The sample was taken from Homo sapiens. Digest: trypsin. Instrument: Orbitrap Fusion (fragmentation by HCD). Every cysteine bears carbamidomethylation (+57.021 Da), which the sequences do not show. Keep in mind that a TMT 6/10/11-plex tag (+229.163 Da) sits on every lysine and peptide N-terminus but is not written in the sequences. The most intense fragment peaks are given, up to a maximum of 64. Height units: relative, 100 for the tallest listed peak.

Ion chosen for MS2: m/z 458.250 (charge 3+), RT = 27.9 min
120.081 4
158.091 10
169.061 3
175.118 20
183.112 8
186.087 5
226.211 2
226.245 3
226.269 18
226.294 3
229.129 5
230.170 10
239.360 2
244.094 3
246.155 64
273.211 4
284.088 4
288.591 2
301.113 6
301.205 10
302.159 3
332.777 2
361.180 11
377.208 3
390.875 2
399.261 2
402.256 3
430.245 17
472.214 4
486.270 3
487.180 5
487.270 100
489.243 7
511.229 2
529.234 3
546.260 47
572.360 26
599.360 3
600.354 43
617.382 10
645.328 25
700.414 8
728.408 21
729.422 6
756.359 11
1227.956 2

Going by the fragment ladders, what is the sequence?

The precursor ion (m/z 458.250, charge 3+) has a neutral mass of 1371.728 Da.

Take water plus a proton (19.018) as the start and read the y series from the C-terminus:
y1 175.118: +156.100 = R
y2 246.155: +71.037 = A
y3 361.180: +115.025 = D
y4 489.243: +128.063 = Q
y5 546.260: +57.017 = G
y6 645.328: +99.068 = V
From the last y ion to the intact peptide (MH+): 727.41 = an unassigned stretch

From a start of one proton (1.007), the b ions read from the N-terminal end:
b1 301.205: +300.198 = A with the terminal +229.16
b2 430.245: +129.040 = E
b3 487.270: +57.025 = G
b4 600.354: +113.084 = L/I
b5 728.408: +128.054 = Q

AEGLQVGQDAR, calculated mass 1371.731 Da, is the peptide that was matched. These steps cannot tell L from I.

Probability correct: 99%
Labelled peaks: b3 487.270; y2 246.155; y5 546.260; b4 600.354; a4 572.360; y6 645.328; b5 728.408; y1 175.118; b2 430.245; y3 361.180; y7-17 756.359; tag ion 230.170; b1 301.205; y1-17 158.091; a5 700.414; y4 489.243; GQD internal 301.113; y2-17 229.129; GQ internal 186.087; y4-17 472.214; a1 273.211; a2 402.256; y5-17 529.234